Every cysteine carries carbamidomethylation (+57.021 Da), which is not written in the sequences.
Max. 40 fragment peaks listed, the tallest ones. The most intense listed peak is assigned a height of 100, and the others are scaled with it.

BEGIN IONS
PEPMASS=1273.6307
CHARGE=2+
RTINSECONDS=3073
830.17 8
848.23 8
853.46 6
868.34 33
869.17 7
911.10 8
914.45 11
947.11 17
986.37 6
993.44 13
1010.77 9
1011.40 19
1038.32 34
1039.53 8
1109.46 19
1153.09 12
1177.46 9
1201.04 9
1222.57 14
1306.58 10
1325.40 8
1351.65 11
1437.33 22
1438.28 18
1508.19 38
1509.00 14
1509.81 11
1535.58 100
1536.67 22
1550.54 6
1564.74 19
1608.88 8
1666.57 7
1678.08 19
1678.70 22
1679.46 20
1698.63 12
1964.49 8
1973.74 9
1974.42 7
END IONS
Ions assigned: {"868.34": "y7", "1038.32": "y9 +GI", "1109.46": "y10 +A", "1222.57": "y11 +I", "1351.65": "y12 +E", "1535.58": "y14 +PS", "1698.63": "y15 +Y", "1973.74": "y17 +M(+15.99)Q", "1153.09": "y20++ +FLA", "848.23": "b8", "1011.40": "b9 +Y", "1437.33": "b13", "1678.70": "b16 +AGI", "830.17": "b8-H2O", "993.44": "b9-H2O", "1177.46": "b11-H2O", "1306.58": "b12-H2O", "869.17": "y7 M+1", "1438.28": "b13 M+1", "1536.67": "y14 M+1"}
Peptide: AGLFLAM(+15.99)QYPSEIAGITNAEFMR 99%
PTMs: oxidation on M7
Monoisotopic mass: 2545.2345 Da
Precursor error: +4.8 ppm
Matched intensity: 63%
Bonds covered: 9 of 22
Protein match: Iron-regulated ABC transporter ATPase subunit SufC (C8U37_1126, A0A2T5IIU6)
Position in protein: 80-102
Organism: Trichococcus patagoniensis

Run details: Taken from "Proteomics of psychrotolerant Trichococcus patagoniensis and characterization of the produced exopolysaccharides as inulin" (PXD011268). Source species: Trichococcus patagoniensis. Sample details: strain: DSM 18806T; material: cells; treatment: growth at 30 °C; extract: French press lysate, in-gel tryptic digest; fraction: gel slice c. The proteins underwent trypsin digestion. Fragmentation: CID; instrument: LTQ Orbitrap. The fragment scans are low resolution (about ±0.5 m/z).